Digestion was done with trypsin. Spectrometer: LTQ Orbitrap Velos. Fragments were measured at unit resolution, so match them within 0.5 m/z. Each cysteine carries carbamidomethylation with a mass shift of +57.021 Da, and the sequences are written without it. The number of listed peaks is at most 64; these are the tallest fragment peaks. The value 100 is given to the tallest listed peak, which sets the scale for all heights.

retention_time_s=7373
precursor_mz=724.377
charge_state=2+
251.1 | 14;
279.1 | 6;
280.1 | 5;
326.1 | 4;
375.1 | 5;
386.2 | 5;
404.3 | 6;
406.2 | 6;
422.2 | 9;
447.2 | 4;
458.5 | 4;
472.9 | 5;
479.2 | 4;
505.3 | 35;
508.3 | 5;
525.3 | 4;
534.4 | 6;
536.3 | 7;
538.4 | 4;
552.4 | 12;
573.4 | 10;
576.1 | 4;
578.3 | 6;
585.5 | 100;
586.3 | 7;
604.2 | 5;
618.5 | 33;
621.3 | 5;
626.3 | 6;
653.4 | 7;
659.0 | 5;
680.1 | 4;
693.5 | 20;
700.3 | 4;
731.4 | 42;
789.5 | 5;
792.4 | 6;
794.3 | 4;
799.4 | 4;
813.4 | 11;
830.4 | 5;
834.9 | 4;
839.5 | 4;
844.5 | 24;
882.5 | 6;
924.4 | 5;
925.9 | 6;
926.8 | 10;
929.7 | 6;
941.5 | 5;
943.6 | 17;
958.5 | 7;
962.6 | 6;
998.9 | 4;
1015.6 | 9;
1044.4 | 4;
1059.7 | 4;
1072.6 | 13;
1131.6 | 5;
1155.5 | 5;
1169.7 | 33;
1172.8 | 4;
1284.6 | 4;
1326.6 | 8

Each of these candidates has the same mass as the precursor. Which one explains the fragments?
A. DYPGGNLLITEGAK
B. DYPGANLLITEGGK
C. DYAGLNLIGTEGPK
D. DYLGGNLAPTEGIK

It's A: DYPGGNLLITEGAK.

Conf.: 99%
Assigned peaks:
585.5: y12^2
731.4: y7
505.3: y5
618.5: y6
1169.7: y12
844.5: y8
943.6: b9
251.1: a2
1072.6: y11
813.4: b8-NH3
1015.6: y10
958.5: y9
586.3: b6-H2O
279.1: b2
404.3: y4
604.2: b6
830.4: b8
508.3: y10^2
1155.5: b11-H2O
941.5: y9-NH3
386.2: y4-H2O
1044.4: b10
1284.6: b13-NH3
700.3: b7-NH3